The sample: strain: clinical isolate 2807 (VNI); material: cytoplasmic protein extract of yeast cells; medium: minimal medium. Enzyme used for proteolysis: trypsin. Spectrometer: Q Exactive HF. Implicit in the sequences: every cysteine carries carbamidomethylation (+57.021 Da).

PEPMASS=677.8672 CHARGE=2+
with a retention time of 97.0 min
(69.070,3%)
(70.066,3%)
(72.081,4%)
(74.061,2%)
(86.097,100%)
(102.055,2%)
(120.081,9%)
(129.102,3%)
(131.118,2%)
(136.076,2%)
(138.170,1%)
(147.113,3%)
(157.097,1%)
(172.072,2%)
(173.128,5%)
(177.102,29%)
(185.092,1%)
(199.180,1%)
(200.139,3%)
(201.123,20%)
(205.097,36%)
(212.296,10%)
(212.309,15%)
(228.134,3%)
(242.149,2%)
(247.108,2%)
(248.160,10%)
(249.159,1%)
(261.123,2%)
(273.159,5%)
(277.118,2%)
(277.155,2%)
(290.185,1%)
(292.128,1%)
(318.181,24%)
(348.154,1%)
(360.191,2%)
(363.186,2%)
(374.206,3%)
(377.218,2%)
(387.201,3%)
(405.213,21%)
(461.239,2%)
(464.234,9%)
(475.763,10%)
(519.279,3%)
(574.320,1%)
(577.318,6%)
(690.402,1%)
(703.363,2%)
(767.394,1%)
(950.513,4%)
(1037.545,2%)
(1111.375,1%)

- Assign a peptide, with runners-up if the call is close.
  GFISPYLITDTK
Match confidence: near certain, 99%

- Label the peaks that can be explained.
  70.066 is immonium P, 74.061 is immonium T, 86.097 is immonium L/I, 120.081 is immonium F, 129.102 is y1-H2O, 136.076 is immonium Y, 147.113 is y1, 157.097 is internal SP-CO, 173.128 is internal IS-CO, 177.102 is a2, 185.092 is internal SP, 201.123 is internal IS, 205.097 is b2, 248.160 is y2, 249.159 is internal YL-CO, 261.123 is internal PY, 277.155 is internal YL, 290.185 is a3, 318.181 is b3, 348.154 is internal SPY, 363.186 is y3, 374.206 is internal PYL, 377.218 is a4, 387.201 is b4-H2O, 405.213 is b4, 461.239 is internal ISPY, 464.234 is y4, 475.763 is y8 2+, 519.279 is y9 2+, 577.318 is y5, 690.402 is y6, 703.363 is internal PYLITD, 950.513 is y8, 1037.545 is y9

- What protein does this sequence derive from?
  Hsp60-like protein (CNAG_03891, J9VJ21), residues 224 to 235.

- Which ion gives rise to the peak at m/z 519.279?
  Peak at m/z 519.279, assigned y9 2+: the last 9 residues (SPYLITDTK), charge 2+.

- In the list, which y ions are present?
  y1, y2, y3, y4, y5, y6, y8 and y9.